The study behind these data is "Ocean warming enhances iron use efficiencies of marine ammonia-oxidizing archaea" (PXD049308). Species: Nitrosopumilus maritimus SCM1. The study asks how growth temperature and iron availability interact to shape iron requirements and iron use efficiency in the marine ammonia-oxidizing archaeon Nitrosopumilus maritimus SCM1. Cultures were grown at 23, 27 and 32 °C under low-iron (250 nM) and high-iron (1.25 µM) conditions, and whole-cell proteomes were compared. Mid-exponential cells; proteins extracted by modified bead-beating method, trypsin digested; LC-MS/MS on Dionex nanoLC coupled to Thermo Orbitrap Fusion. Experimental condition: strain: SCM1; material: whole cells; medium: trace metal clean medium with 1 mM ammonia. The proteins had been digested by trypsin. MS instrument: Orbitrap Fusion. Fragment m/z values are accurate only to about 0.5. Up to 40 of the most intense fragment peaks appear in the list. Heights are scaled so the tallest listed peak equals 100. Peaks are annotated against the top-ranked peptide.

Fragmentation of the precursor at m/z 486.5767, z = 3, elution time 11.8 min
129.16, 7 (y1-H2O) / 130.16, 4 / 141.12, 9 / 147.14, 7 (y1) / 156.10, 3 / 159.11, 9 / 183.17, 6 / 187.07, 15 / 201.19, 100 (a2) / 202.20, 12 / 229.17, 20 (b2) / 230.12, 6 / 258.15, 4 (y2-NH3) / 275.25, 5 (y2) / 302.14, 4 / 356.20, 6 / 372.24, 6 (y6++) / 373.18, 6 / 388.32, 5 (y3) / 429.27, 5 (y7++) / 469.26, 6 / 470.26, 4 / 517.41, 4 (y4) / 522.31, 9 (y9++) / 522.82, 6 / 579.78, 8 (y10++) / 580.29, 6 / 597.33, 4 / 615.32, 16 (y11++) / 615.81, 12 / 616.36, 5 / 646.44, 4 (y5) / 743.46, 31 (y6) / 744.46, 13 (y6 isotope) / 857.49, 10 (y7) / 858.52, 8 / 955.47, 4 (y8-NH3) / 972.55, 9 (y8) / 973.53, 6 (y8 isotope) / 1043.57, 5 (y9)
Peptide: DLADADNPEELKK (99%)
Elemental formula: C61H100N16O25 | Calculated monoisotopic mass: 1456.7046 Da | Share of listed intensity explained: 68% | Cleavages seen: 11 of 12 | From protein: Carboxyl transferase (Nmar_0272, A9A340) | Measured neutral mass: 1456.708 Da